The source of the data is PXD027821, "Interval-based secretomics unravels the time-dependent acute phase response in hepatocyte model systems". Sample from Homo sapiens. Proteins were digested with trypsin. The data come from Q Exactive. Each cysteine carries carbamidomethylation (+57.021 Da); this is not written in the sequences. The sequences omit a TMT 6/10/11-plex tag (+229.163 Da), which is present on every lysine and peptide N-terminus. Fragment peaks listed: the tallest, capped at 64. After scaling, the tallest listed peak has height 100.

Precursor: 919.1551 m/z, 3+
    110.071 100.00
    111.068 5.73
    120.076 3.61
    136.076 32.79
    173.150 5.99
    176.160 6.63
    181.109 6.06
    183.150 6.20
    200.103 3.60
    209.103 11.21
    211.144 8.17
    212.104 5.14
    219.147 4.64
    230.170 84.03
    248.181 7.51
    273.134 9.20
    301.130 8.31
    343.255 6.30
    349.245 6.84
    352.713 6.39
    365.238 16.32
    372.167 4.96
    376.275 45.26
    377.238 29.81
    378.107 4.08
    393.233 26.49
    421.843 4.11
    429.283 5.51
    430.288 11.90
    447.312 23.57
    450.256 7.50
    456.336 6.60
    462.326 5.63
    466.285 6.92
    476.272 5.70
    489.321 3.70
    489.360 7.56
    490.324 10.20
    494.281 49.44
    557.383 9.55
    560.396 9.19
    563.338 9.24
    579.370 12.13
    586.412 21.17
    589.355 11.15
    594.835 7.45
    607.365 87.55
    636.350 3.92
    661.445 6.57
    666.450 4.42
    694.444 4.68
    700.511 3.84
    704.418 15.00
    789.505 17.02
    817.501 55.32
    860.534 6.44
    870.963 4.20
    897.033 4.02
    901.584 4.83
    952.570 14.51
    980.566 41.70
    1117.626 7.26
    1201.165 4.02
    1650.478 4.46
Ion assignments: y1 +K at 376.28, y2 +A at 447.31, y3 +L at 560.40, y4 +T at 661.45, y5 +Q at 789.51, y6 +A at 860.53, b1 +Y at 393.23, b2 +T at 494.28, b3 +L at 607.37, b4 +P at 704.42, b5 +L at 817.50, b6 +Y at 980.57, b7 +H at 1117.63, b8 2+ +A at 594.84, y2-NH3 at 430.29, b2-H2O at 476.27, b3-H2O at 589.36, a1 at 365.24, a2 at 466.29, a3 at 579.37, a6 at 952.57, internal-HA-CO at 181.11, internal-LP-CO at 183.15, internal-AQ at 200.10, internal-HA at 209.10, internal-LP at 211.14, internal-YH-CO at 273.13, internal-YH at 301.13, internal-YHA at 372.17, H immonium at 110.07, Y immonium at 136.08, cleaved tag at 230.17
Putative IDs:
- YTLPLYHAM(+15.99)MGGSEVAQTLAK (55%)
- YTLPLYHAMM(+15.99)GGSEVAQTLAK (40%)
The peaks do not settle the modification site.
Species: Homo sapiens; Precursor neutral mass: 2754.443 Da